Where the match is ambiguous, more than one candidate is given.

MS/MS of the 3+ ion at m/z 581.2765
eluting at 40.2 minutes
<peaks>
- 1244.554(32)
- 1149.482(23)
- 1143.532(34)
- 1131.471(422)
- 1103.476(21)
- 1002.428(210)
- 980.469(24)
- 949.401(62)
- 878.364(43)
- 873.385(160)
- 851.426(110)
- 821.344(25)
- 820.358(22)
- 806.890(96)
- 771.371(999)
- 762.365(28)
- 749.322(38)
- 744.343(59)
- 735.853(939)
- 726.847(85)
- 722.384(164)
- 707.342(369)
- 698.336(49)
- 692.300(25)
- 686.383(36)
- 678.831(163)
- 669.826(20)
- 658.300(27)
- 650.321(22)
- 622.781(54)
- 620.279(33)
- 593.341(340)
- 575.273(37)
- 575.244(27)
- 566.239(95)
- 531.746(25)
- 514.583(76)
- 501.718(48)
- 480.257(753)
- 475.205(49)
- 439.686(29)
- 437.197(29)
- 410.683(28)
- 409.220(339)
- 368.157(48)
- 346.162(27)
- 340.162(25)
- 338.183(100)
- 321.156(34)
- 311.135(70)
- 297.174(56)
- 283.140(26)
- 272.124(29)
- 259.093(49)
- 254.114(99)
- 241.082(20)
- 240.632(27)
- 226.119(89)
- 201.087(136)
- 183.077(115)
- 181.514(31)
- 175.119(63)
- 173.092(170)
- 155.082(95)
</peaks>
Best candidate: EAAGGGRYEEELAAYR
Probability correct: 99%
Modified residues: none
Chemical formula: C74H112N22O27
Explained intensity: 90%
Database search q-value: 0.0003
Protein's organism: Chlamydomonas reinhardtii
Observed mass: 1740.808 Da
Stretches of unproven order: none
Fragment annotation: 175.119 [y1] | 338.183 [y2] | 409.220 [y3] | 480.257 [y4] | 240.632 [y4++] | 593.341 [y5] | 297.174 [y5++] | 722.384 [y6] | 851.426 [y7] | 980.469 [y8] | 1143.532 [y9] | 650.321 [y10++] | 678.831 [y11++] | 707.342 [y12++] | 735.853 [y13++] | 771.371 [y14++] | 514.583 [y14+++] | 806.890 [y15++] | 201.087 [b2] | 272.124 [b3] | 1149.482 [b11] | 575.244 [b11++] | 321.156 [y2-NH3] | 669.826 [y11-H2O++] | 698.336 [y12-H2O++] | 726.847 [y13-H2O++] | 183.077 [b2-H2O] | 254.114 [b3-H2O] | 311.135 [b4-H2O] | 368.157 [b5-H2O] | 744.343 [b8-H2O] | 873.385 [b9-H2O] | 437.197 [b9-H2O++] | 1002.428 [b10-H2O] | 501.718 [b10-H2O++] | 1131.471 [b11-H2O] | 566.239 [b11-H2O++] | 1244.554 [b12-H2O] | 622.781 [b12-H2O++] | 658.300 [b13-H2O++] | 173.092 [a2] | 575.273 [precursor-H2O+++] | 241.082 [EE-H2O internal] | 259.093 [EE internal]

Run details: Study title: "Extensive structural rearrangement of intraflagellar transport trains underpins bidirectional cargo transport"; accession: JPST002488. The analysed material came from Chlamydomonas reinhardtii. Recorded for this sample: strain: CC-4422 (dhc1b-3, mt+); genotype: dhc1b-3 temperature-sensitive dynein-2 heavy chain mutant; material: cilia; treatment: 34 °C for 10 hours, in situ DSSO cross-linking; medium: Tris-acetate-phosphate (TAP); extract: DSSO cross-linked peptides, size exclusion chromatography fraction; fraction: SEC B12. Digestion: trypsin. Which instrument? Orbitrap Eclipse.